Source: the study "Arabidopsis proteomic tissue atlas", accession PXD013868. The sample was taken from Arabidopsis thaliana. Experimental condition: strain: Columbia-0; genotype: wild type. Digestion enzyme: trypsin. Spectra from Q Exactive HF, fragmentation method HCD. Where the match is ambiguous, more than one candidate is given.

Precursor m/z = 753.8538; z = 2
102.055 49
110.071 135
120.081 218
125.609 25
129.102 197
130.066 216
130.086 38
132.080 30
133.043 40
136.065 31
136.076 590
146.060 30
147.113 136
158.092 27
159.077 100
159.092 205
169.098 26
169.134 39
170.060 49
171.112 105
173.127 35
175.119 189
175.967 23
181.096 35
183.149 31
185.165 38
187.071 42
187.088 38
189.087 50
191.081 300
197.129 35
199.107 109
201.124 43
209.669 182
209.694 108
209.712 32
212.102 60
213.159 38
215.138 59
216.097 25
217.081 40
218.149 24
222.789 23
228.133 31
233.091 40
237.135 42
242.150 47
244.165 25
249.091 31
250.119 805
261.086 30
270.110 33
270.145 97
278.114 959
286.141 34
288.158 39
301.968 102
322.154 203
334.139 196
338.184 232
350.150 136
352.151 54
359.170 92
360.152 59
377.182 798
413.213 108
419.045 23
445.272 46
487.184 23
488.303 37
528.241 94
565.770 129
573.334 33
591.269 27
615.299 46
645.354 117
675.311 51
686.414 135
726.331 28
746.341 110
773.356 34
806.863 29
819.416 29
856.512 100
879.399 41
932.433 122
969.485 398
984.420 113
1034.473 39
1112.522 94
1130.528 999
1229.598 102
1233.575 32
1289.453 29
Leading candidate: NYVPTWAFDHQ(+0.98)K [0.98]
Modifications: deamidation on Q11
Formula: C71H95N17O20
Explained intensity: 60%
Cleavages seen: 8 of 11
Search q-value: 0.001
Source protein: Xyloglucan endotransglucosylase/hydrolase protein 4 (XTH4, Q39099)
Position in protein: 38-49
Order not fixed by the main ion series: N1-Y2, P4-T5, H10-Q11
Peak annotations:
y1: 147.113
y3: 413.213
y4: 528.241
y5: 675.311
y6: 746.341
y7: 932.433
y9: 1130.528
y9++: 565.770
y10: 1229.598
y10++: 615.299
b2: 278.114
b3: 377.182
y1-H2O: 129.102
y1-NH3: 130.086
y9-H2O: 1112.522
b2-NH3: 261.086
b3-H2O: 359.170
b3-NH3: 360.152
a2: 250.119
int(VP-CO): 169.134
int(PT-CO): 171.112
int(PT-H2O): 181.096
int(VP): 197.129
int(PT): 199.107
int(AFD): 334.139
H immonium: 110.071
F immonium: 120.081
Y immonium: 136.076
W immonium: 159.092